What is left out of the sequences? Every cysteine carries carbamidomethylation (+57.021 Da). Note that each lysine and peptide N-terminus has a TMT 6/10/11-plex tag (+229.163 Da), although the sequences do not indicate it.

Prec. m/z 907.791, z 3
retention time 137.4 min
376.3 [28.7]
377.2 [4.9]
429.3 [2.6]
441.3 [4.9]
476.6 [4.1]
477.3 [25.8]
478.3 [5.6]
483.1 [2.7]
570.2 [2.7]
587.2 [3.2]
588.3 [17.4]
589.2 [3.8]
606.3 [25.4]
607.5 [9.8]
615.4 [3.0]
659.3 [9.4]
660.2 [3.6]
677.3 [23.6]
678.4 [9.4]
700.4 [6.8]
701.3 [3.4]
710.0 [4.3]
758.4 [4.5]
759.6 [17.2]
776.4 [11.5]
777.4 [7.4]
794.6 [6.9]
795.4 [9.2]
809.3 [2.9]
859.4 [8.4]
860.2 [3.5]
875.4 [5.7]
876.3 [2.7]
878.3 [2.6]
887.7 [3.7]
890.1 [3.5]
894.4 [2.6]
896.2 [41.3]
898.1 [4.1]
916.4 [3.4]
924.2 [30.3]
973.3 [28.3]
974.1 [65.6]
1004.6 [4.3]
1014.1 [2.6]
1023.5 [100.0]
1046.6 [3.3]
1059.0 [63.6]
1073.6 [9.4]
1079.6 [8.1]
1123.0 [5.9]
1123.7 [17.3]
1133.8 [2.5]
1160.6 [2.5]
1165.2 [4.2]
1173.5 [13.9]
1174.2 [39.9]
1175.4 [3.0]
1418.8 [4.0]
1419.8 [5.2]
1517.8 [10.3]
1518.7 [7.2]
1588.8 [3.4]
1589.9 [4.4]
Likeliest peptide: EEVISEEDEEVAEEVVAETK, probability 99%
Modified residues: only the fixed ones
Molecular formula: C110[13C]8H191N23[15N]2O47
Calculated monoisotopic mass: 2720.3533 Da
Matched intensity: 52%
Bond coverage: 14 of 19
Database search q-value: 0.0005
Protein: F-box domain-containing protein (PAPYR_3496, A0ABQ8UMQ5)
Location: 63-82
Species: Paratrimastix pyriformis
Neutral mass: 2720.351 Da
Assignments: 376.3 y1 | 477.3 y2 | 606.3 y3 | 677.3 y4 | 776.4 y5 | 875.4 y6 | 1004.6 y7 | 1133.8 y8 | 587.2 b3 | 700.4 b4 | 916.4 b6 | 1160.6 b8 | 710.0 b10++ | 1517.8 b11 | 759.6 b11++ | 1588.8 b12 | 795.4 b12++ | 859.4 b13++ | 924.2 b14++ | 973.3 b15++ | 1059.0 b17++ | 1123.0 b18++ | 588.3 y3-H2O | 659.3 y4-H2O | 758.4 y5-H2O | 894.4 y14-H2O++ | 1014.1 b16-H2O++ | 377.2 y1 13C | 478.3 y2 13C | 589.2 y3-H2O 13C | 660.2 y4-H2O 13C | 678.4 y4 13C | 701.3 b4 13C | 777.4 y5 13C | 876.3 y6 13C | 1518.7 b11 13C

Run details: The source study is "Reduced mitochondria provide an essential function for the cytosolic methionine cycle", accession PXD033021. The biological material was derived from Paratrimastix pyriformis. Experimental condition: material: cells; tmt channels: differential centrifugation subcellular fractions (LOPIT). The peptides result from digestion with trypsin. Instrument: Orbitrap Fusion, CID. Expect fragment mass errors of up to 0.5 m/z.